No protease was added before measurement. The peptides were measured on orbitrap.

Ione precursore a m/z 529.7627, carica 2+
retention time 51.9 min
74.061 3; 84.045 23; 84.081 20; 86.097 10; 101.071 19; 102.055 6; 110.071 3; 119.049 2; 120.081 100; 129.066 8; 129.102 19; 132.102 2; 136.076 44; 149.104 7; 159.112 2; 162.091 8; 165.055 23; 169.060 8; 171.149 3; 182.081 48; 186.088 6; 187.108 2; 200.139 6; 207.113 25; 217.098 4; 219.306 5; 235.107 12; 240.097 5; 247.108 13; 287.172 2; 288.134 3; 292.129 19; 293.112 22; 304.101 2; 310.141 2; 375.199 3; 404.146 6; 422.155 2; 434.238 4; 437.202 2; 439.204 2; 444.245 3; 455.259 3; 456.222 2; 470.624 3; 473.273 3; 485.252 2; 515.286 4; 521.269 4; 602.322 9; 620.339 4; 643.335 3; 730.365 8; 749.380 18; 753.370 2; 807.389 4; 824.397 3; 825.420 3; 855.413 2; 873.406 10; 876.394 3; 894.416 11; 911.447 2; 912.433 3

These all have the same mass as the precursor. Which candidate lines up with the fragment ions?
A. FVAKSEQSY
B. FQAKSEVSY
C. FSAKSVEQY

C, which is FSAKSVEQY. b and y ions matched to peaks: 3 for A, 3 for B and 11 for C.

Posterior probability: 0.99
What each peak is: 182.08 y1, 310.14 y2, 753.37 y6, 911.45 y8, 456.22 y8++, 235.11 b2, 434.24 b4, 521.27 b5, 620.34 b6, 749.38 b7, 375.20 b7++, 292.13 y2-H2O, 293.11 y2-NH3, 422.16 y3-NH3, 807.39 y7-NH3, 894.42 y8-NH3, 217.10 b2-H2O, 288.13 b3-H2O, 602.32 b6-H2O, 207.11 a2, 159.11 SV-CO internal, 187.11 SV internal, 200.14 AK internal, 287.17 SAK internal, 444.25 KSVE internal, 84.05 Imm-E-H2O, 84.08 Imm-K-NH3, 101.07 Imm-Q, 102.06 Imm-E, 120.08 Imm-F, 136.08 Imm-Y